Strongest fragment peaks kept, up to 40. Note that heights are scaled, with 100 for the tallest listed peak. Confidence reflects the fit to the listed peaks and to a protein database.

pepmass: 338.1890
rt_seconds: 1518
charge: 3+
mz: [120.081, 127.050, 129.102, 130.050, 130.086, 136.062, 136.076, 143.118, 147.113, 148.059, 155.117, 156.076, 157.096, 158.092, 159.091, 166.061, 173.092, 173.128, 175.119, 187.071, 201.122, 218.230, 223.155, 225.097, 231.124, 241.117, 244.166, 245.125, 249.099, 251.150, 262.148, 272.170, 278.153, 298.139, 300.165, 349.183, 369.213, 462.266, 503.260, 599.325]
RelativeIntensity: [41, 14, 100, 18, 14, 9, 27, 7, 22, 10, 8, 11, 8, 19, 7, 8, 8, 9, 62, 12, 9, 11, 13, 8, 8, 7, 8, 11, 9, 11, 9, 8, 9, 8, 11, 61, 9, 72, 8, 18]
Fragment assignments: [(175.119, "y1+"), (262.148, "y2+"), (349.183, "y3+"), (462.266, "y4+"), (599.325, "y5+"), (300.165, "y5++"), (158.092, "y1-NH3+"), (245.125, "y2-NH3+"), (241.117, "b2-NH3+"), (298.139, "b3-NH3+")]
Peptide candidates:
#1 KEGVHLSSR [high]
Modifications: none
Elemental formula: C42H73N15O14
Monoisotopic mass: 1011.5461 Da
Explained intensity: 39%
Backbone bonds with an ion: 5 of 8
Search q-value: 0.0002
Measured neutral mass: 1011.545 Da

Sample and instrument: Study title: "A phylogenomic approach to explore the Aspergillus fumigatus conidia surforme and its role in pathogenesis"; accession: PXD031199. The sample: material: conidial surface peptides (trypsin shaving); medium: potato dextrose agar. For digestion, trypsin was used. Tandem mass spectra were obtained on Q Exactive HF.